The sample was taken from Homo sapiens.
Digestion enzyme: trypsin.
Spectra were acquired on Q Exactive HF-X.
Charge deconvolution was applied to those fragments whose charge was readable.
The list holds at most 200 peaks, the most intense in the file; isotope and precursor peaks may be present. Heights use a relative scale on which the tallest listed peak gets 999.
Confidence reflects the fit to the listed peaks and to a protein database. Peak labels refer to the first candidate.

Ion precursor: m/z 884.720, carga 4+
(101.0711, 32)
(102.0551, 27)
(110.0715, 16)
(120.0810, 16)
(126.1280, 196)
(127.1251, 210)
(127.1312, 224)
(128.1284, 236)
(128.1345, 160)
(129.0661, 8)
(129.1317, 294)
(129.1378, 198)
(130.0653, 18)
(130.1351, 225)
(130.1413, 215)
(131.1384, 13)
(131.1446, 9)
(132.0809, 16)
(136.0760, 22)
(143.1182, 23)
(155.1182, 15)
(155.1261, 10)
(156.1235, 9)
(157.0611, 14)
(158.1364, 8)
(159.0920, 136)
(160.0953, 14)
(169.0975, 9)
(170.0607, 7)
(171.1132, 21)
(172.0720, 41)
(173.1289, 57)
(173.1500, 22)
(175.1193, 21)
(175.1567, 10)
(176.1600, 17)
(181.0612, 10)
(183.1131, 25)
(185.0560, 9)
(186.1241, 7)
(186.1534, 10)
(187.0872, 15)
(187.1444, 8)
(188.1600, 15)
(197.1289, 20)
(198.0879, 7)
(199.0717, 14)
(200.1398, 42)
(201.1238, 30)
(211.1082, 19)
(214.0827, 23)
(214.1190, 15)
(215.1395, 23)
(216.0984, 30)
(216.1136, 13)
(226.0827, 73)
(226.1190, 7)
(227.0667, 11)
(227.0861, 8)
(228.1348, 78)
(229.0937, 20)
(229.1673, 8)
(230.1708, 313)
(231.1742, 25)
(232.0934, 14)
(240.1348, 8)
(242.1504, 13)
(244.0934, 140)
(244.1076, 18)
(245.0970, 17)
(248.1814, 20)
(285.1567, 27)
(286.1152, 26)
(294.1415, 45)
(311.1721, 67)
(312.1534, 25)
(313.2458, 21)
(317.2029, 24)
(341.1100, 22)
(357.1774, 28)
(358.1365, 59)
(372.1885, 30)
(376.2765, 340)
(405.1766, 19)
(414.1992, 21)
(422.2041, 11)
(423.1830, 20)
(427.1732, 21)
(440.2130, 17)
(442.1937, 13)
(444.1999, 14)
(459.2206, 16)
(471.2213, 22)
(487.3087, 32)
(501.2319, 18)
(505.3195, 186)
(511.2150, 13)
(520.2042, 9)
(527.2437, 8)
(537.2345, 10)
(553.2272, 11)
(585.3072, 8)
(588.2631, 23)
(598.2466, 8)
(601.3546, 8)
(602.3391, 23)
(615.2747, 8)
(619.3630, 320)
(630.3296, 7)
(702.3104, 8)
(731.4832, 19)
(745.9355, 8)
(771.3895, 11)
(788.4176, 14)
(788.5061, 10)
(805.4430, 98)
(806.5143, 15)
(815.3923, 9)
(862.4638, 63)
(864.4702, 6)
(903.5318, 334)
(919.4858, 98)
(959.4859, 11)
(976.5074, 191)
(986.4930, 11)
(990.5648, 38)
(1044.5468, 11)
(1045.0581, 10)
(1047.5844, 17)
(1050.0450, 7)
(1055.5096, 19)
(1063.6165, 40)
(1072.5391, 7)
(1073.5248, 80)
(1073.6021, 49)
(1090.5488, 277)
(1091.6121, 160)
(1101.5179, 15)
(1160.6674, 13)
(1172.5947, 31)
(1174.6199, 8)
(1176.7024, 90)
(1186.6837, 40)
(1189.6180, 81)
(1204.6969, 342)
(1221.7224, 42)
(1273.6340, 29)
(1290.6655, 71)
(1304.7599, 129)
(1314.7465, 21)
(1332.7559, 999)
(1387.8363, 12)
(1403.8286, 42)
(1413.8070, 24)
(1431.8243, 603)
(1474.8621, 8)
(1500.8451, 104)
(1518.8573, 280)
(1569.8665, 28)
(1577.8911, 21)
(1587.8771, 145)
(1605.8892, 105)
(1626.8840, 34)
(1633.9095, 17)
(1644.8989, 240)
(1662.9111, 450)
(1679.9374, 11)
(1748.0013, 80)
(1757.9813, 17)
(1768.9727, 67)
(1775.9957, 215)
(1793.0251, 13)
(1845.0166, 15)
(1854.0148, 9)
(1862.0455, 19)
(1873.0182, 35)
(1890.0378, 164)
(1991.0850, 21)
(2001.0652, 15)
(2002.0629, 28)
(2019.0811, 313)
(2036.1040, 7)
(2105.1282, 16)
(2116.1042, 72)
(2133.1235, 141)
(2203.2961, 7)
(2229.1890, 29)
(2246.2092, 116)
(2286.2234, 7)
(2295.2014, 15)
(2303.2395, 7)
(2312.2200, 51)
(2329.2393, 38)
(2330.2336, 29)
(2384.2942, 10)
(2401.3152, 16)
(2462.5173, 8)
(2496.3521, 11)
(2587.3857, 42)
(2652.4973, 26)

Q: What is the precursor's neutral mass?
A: 3534.851 Da, where the mass equals 4 times (m/z − 1.00728).

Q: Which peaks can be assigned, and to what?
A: 376.2765: y1; 505.3195: y2; 619.3630: y3; 805.4430: y4; 862.4638: y5; 919.4858: y6; 976.5074: y7; 1090.5488: y8; 1189.6180: y9; 1290.6655: y10; 317.2029: b1; 731.4832: b3; 788.5061: b4; 903.5318: b5; 990.5648: b6; 1091.6121: b7; 1204.6969: b8; 1332.7559: b9; 1431.8243: b10; 1518.8573: b11; 1605.8892: b12; 1662.9111: b13; 1775.9957: b14; 1890.0378: b15; 2019.0811: b16; 2133.1235: b17; 2246.2092: b18; 487.3087: y2-H2O; 601.3546: y3-H2O; 602.3391: y3-NH3; 788.4176: y4-NH3; 959.4859: y7-NH3; 1072.5391: y8-H2O; 1073.5248: y8-NH3; 1172.5947: y9-NH3; 1073.6021: b7-H2O; 1186.6837: b8-H2O; 1314.7465: b9-H2O; 1413.8070: b10-H2O; 1500.8451: b11-H2O; 1587.8771: b12-H2O; 1644.8989: b13-H2O; 1757.9813: b14-H2O; 1873.0182: b15-NH3; 2001.0652: b16-H2O; 2002.0629: b16-NH3; 2116.1042: b17-NH3; 2229.1890: b18-NH3; 2329.2393: b19-H2O; 1063.6165: a7; 1176.7024: a8; 1304.7599: a9; 1403.8286: a10; 1577.8911: a12; 1748.0013: a14; 1862.0455: a15; 1991.0850: a16; 2105.1282: a17; 143.1182: GL-CO internal; 171.1132: GL internal; 172.0720: NG internal; 173.1289: TV-CO internal; 183.1131: TV-H2O internal; 186.1241: VN-CO internal; 187.1444: TL-CO internal; 197.1289: TL-H2O internal; 200.1398: QV-CO internal; 201.1238: TV internal; 214.0827: SSG-H2O internal; 214.1190: VN internal; 215.1395: TL internal; 216.0984: NE-CO internal; 216.1136: GW-CO internal; 226.0827: NE-H2O internal; 228.1348: QV internal; 229.0937: NGG internal; 232.0934: SSG internal; 242.1504: LQ internal; 244.0934: NE internal; 244.1076: GW internal; 285.1567: GLN internal; 286.1152: NGGG internal; 357.1774: LNE internal; 358.1365: NEN internal; 372.1885: SGLN internal; 414.1992: GLNE internal; 471.2213: LNEN internal; 101.0711: immonium Q; 102.0551: immonium E; 159.0920: immonium W; 230.1708: intact tag; 126.1280: reporter; 127.1251: reporter; 127.1312: reporter; 128.1284: reporter; 128.1345: reporter; 129.1317: reporter; 129.1378: reporter; 130.1351: reporter; 130.1413: reporter; 131.1384: reporter; 131.1446: reporter; 160.0953: immonium W 13C; 227.0861: NE-H2O internal 13C; 231.1742: intact tag 13C; 245.0970: NE internal 13C; 2330.2336: b19-H2O 13C

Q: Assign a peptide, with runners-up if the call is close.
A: (tmt)-SGK(tmt)GDSTLQVSSGLNENLTVNGGGWNEK(tmt), firm

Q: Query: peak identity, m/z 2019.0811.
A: What appears at m/z 2019.0811 is b16, namely the first 16 residues (SGKGDSTLQVSSGLNE), charge 1+.

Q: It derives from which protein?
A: Protein LYRIC (MTDH, Q86UE4), residues 262 to 289.

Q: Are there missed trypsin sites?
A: 1; cleavage was missed after K3.

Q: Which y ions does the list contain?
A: y1, y2, y3, y4, y5, y6, y7, y8, y9 and y10.